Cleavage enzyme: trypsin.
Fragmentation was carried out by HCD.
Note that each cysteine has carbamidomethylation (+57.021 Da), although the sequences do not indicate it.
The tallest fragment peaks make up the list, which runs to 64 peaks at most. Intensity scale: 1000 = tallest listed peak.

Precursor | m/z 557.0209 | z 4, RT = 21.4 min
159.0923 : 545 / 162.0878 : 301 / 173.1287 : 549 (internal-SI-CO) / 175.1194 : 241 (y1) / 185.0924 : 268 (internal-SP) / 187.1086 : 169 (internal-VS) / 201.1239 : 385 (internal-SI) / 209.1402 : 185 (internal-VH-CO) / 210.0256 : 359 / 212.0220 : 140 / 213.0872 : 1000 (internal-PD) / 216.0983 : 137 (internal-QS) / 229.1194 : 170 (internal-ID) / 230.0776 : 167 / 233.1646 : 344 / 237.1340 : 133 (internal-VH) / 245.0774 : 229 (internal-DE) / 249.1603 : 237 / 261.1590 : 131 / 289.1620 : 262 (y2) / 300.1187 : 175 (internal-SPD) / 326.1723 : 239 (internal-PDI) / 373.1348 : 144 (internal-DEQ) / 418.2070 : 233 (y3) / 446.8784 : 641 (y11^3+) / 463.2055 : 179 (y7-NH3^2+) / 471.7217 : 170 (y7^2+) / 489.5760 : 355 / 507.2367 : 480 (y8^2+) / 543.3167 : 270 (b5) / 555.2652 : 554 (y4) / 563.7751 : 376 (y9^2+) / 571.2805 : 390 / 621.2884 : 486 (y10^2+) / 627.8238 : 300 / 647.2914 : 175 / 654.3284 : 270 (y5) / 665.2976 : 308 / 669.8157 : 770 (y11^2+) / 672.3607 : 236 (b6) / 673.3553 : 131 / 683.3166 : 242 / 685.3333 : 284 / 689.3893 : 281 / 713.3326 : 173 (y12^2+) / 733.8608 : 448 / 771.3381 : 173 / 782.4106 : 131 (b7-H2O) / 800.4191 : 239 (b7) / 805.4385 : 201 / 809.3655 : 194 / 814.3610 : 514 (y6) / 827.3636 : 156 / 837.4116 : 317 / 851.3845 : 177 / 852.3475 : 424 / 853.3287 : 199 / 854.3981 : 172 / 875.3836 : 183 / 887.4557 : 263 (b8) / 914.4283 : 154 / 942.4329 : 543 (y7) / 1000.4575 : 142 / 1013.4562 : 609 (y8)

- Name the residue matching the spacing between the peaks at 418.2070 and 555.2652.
  For a gap of 137.0582, the match is histidine (H), with residue mass 137.0589.

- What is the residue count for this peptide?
  19 residues.

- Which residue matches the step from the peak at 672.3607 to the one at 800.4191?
  The distance between the peaks is 128.0584, which fits the residue mass of glutamine (Q), 128.0586.

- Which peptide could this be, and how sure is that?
  KVSIDEQSPDIAQCVHENR (99%)

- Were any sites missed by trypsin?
  1 altogether: after K1.

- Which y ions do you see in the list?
  y1, y2, y3, y4, y5, y6, y7, y8, y9, y10, y11 and y12.